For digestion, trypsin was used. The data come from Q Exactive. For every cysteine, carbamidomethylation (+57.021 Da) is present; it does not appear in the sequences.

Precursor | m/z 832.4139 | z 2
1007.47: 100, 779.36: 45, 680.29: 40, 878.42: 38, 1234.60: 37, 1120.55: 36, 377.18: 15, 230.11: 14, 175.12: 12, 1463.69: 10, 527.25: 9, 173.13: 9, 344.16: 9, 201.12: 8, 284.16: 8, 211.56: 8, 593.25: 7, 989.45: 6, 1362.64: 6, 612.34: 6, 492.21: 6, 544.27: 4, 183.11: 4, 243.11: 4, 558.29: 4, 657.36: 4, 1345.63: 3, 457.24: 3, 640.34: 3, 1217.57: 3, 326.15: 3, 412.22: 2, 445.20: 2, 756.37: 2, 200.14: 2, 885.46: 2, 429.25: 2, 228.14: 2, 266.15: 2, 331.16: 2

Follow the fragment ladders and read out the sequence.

The precursor sits at m/z 832.4139 with charge 2+, so the neutral mass is 1662.813 Da.

y series, read from the C-terminus, starting from water plus a proton (19.018):
y1 175.12: +156.10 = R
y3 377.18: +202.06 = a gap that could be A + M, or D + S
y4 492.21: +115.03 = D
y5 593.25: +101.04 = T
y6 680.29: +87.04 = S
y7 779.36: +99.07 = V
y8 878.42: +99.06 = V
y9 1007.47: +129.05 = E
y10 1120.55: +113.08 = L/I
y11 1234.60: +114.05 = N
y12 1362.64: +128.04 = Q
y13 1463.69: +101.05 = T
The last y ion falls 200.13 short of MH+, which corresponds to a gap that could be L/I + S, or T + V

b ions, from the N-terminus, starting at a proton (1.007):
b2 201.12: +200.11 = a gap that could be L/I + S, or T + V
b 544.27: +343.15 = residues left unassigned
b 657.36: +113.09 = L/I
b 885.46: +228.10 = a gap that could be D + L/I, or E + V, or M + P, or N + N

Result: [gap 200.11]TQNLEVVSTD[gap 202.06]R, incomplete where a mass is shown. Each L may be isoleucine.

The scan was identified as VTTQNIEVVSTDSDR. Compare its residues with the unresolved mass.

- VT: calculated 200.116, observed 200.11
- SD: calculated 202.059, observed 202.06
Whole peptide: calculated 1662.806 Da, measured 1662.813.

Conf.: 99%
Explained peaks:
1007.47  y(9)
779.36  y(7)
680.29  y(6)
878.42  y(8)
1234.60  y(11)
1120.55  y(10)
377.18  y(3)
230.11  int(TQ)
175.12  y(1)
1463.69  y(13)
527.25  b(5)-NH3
173.13  a(2)
344.16  int(TQN)
201.12  b(2)
284.16  b(3)-H2O
593.25  y(5)
989.45  y(9)-H2O
1362.64  y(12)
492.21  y(4)
544.27  b(5)
183.11  b(2)-H2O
243.11  int(QN)
657.36  b(6)
1345.63  y(12)-NH3
457.24  int(TQNI)
640.34  b(6)-NH3
1217.57  y(11)-NH3
326.15  int(TQN-H2O)
412.22  b(4)-H2O
445.20  int(TTQN)
200.14  int(NI-CO)
885.46  b(8)
228.14  int(NI)
331.16  int(TTQ)